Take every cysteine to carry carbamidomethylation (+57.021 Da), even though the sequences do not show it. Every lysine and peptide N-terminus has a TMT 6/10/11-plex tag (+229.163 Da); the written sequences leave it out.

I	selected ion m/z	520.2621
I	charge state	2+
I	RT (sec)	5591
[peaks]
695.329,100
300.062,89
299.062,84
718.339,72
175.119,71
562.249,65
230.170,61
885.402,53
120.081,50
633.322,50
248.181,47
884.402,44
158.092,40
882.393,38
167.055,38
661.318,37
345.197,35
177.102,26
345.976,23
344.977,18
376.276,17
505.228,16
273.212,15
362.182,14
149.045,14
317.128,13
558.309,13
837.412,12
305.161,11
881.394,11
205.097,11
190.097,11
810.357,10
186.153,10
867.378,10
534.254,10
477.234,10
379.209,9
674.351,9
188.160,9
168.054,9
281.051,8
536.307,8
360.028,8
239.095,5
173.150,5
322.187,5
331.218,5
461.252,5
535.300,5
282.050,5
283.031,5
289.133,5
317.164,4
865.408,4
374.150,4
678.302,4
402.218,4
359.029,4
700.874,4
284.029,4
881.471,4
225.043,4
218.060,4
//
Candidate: DCGVGFR, probability 99%
Modified residues: only the fixed ones; Molecular formula: C41[13C]4H71N12[15N]O13S; Error: -2.2 ppm; Intensity explained: 53%; Bond coverage: 6 of 6; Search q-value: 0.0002; Protein: Midkine (MDK, P21741); Residues: 51-57; Precursor neutral mass: 1038.510 Da
Annotation: 695.33: y6, 718.34: b5, 175.12: y1, 562.25: b3, 230.17: cleaved tag, 120.08: F immonium, 633.32: a4, 158.09: y1-NH3, 661.32: b4, 345.20: b1, 177.10: int(GF-CO), 505.23: b2, 362.18: y3-NH3, 317.13: int(CGV), 837.41: a6, 305.16: y2-NH3, 205.10: int(GF), 534.25: a3, 477.23: a2, 379.21: y3, 322.19: y2, 461.25: y4-NH3, 535.30: y5, 865.41: b6, 374.15: int(CGVG), 678.30: y6-NH3, 218.06: int(CG)

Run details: The sample was obtained from Homo sapiens. Digestion enzyme: trypsin. Instrument: Q Exactive, HCD.